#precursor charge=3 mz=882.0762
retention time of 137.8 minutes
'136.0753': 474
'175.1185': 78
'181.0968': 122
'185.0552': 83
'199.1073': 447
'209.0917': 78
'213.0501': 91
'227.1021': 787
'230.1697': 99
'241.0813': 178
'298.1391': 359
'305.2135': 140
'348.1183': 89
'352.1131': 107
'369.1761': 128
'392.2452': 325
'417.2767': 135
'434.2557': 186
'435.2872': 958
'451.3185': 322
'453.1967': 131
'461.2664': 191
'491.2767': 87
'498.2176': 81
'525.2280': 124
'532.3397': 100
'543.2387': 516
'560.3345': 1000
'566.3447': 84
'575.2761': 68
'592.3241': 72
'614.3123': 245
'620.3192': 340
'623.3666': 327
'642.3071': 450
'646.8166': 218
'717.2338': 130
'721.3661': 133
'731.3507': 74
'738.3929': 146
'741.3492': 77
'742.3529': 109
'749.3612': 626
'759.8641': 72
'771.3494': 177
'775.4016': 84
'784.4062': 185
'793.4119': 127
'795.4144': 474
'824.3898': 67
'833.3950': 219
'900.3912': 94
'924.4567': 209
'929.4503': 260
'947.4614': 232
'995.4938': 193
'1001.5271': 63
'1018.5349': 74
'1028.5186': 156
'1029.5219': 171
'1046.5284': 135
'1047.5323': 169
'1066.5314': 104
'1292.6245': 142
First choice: (+304.21)-SC(+47.98)VEEPEPEPEAAEGDGDK(+304.21)
Estimated confidence: 90%
Formula: C96[13C]14H172N22[15N]4O46S
Theoretical neutral mass: 2643.1991 Da
Cleavages seen: 16 of 18
Organism: Homo sapiens
Observed mass: 2643.207 Da
Order not shown by the fragments: P8-E9, P10-E11
Peaks accounted for:
y1 +K(+304.21) 451.32
y2 +D 566.34
y3 +G 623.37
y4 +D 738.39
y5 +G 795.41
y6 +E 924.46
y7 +A 995.49
y8 +A 1066.53
y10 +PE 1292.62
y10²⁺ 646.82
y12²⁺ +PE 759.86
y13²⁺ +E 824.39
b1 +(+304.21)-S 392.25
b2 +C(+47.98) 543.24
b3 +V 642.31
b4 +E 771.35
b5 +E 900.39
y4-NH3 721.37
b2-H2O 525.23
a3 614.31
internal PEA 298.14
internal PEAA 369.18
internal EPEP 453.20
internal PEAAE 498.22
whole tag 305.21

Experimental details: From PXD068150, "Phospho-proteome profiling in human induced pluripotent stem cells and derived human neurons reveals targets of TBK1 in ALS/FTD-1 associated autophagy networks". Sample species: Homo sapiens. Digestion enzyme: trypsin. Fragmentation method: HCD.